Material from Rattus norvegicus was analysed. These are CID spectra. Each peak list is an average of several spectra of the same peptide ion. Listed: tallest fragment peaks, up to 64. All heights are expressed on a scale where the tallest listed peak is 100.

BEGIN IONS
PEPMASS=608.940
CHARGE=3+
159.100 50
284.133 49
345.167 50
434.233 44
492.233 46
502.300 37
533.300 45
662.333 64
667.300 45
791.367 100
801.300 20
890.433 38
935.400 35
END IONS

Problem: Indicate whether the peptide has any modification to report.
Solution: Yes, it is modified: carbamidomethylation on C8.

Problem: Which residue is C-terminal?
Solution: R (arginine).

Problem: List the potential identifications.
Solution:
* TGWFPADC[+57.0215]VEEVQMR (confident)

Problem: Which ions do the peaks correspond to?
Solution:
mz,ion
791.37,y6
662.33,y5
345.17,b3
284.13,internal PAD
492.23,b4
533.30,y4
667.30,y11 2+
434.23,y3
890.43,y7
935.40,b8

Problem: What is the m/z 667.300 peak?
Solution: The identity of the m/z 667.300 peak is y11 2+: the last 11 residues (PADCVEEVQMR), charge 2+.

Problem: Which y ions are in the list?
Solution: y3, y4, y5, y6, y7 and y11.

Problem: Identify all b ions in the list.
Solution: b3, b4 and b8.

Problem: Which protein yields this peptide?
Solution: SH3 and multiple ankyrin repeat domains protein 3 (Shank3, Q9JLU4), residues 516 to 530.